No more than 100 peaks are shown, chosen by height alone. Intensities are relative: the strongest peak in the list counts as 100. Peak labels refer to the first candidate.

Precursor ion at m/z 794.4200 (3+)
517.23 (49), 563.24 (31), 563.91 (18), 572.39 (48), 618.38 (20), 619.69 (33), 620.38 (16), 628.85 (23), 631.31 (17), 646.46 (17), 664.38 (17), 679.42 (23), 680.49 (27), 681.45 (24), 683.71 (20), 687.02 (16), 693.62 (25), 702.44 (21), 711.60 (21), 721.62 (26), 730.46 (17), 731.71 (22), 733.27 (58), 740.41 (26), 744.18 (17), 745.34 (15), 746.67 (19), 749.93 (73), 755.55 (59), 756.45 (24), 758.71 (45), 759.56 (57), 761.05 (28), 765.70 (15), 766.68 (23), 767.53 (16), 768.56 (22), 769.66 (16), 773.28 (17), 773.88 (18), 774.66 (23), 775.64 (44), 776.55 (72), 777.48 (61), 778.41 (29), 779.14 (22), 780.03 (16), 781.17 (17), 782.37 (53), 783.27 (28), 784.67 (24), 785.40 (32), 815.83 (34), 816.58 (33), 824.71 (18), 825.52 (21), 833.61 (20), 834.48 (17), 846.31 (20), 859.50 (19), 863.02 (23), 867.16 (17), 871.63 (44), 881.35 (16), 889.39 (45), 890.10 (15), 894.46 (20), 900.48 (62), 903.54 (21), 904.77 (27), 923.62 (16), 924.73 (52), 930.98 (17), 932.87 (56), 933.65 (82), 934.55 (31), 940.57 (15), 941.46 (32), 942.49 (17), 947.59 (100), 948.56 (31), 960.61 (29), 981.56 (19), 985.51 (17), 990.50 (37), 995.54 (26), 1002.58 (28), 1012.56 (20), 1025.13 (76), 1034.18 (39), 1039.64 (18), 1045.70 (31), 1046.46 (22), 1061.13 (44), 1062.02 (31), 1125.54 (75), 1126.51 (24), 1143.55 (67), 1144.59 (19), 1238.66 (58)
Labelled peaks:
mz,ion
517.23,y4
618.38,y5
733.27,y6
846.31,y7
1046.46,y9
1143.55,y10
985.51,y19 2+
1034.18,y20 2+
941.46,b11
1012.56,b12
1125.54,b13
563.24,b13 2+
1238.66,b14
619.69,b14 2+
768.56,b17 2+
932.87,b20 2+
981.56,b21 2+
759.56,b17-H2O 2+
942.49,b11 M+1
1144.59,y10 M+1
Best candidate: GSGLPANSSAVAILPVTLDTPMNR (prob. 99%)
Mods: none
Calculated mass: 2380.2420 Da
Precursor mass error: -1.6 ppm
Explained intensity: 24%
Bonds covered: 12 of 23
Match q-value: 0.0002
Measured neutral mass: 2380.238 Da
Stretches of unproven order: G1-L4, A6-V11, V16-T17, M22-R24

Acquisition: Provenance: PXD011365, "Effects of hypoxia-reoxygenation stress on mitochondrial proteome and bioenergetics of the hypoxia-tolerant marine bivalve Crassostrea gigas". Organism: Magallana gigas. Experimental condition: material: gill mitochondria; extract: phosphoprotein-enriched mitochondrial proteins. The protease used was trypsin. MS2 resolution: low (0.5 m/z tolerance).